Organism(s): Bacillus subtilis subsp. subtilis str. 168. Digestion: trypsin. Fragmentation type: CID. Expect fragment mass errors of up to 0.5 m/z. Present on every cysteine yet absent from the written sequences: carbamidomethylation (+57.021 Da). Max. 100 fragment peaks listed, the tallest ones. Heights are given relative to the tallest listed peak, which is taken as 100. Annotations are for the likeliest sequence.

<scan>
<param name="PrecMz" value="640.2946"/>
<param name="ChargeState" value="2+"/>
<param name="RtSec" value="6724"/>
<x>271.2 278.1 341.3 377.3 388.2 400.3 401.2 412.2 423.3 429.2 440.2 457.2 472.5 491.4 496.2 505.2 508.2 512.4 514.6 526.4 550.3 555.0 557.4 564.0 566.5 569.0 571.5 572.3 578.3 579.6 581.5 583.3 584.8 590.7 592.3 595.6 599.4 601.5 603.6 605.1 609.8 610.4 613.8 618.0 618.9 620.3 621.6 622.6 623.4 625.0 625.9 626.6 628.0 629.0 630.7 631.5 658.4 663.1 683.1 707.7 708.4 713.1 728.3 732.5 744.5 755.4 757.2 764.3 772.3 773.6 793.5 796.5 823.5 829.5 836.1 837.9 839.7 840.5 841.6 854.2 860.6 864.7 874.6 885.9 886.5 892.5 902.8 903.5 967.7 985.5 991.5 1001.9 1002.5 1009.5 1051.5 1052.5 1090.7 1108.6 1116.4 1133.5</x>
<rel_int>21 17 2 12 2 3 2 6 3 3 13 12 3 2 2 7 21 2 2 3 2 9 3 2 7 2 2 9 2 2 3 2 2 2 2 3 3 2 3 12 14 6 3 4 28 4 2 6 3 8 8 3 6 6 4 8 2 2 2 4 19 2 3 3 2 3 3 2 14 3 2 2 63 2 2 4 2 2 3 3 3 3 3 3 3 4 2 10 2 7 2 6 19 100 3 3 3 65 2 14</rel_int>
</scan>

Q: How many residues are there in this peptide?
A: A total of 10 residues.

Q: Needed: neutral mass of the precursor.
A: Taking the proton mass 1.00728 off the m/z and then multiplying by 2 gives 1278.575 Da.

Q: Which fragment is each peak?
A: {"271.2": "b2", "278.1": "y2", "377.3": "y3", "429.2": "a3", "440.2": "b3-NH3", "457.2": "b3", "508.2": "y4", "555.0": "y9^2", "572.3": "b4", "620.3": "y5-NH3", "631.5": "precursor-H2O^2", "708.4": "y6", "755.4": "b6-NH3", "772.3": "b6", "823.5": "y7", "903.5": "b7", "985.5": "b8-NH3", "991.5": "y8-H2O", "1002.5": "b8", "1009.5": "y8", "1108.6": "y9", "1133.5": "b9"}

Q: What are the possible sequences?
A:
1. (+43.01)-QVWDAEMVMK, probability 85%
2. something unlisted, probability 15%